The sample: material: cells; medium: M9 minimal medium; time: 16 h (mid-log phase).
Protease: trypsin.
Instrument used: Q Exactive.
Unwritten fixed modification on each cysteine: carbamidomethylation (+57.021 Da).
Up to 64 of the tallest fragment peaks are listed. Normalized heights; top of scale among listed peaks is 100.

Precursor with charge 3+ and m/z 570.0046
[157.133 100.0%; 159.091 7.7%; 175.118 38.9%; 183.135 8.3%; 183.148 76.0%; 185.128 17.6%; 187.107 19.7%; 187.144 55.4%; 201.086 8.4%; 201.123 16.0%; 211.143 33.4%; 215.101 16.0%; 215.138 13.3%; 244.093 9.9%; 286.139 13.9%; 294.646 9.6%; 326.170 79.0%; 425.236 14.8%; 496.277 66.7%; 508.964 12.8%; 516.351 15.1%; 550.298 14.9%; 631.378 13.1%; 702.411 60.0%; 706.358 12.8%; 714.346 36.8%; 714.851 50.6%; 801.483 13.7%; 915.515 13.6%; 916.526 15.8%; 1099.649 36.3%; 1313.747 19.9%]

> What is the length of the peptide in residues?
Residue count: 16.

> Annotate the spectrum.
y4 = 516.351 | y5 +D = 631.378 | y6 +A = 702.411 | y7 +V = 801.483 | y8 +N = 915.515 | y10 +AL = 1099.649 | y12 +DV = 1313.747 | b2 +AI = 185.128 | a2 = 157.133 | DVA internal = 286.139 | PID internal = 326.170 | PIDVA internal = 496.277 | y8 M+1 = 916.526

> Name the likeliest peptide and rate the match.
AIPIDVALNVADQLKK [0.99]

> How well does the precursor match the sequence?
The m/z should be 570.0050 in theory, so the error is -0.6 ppm.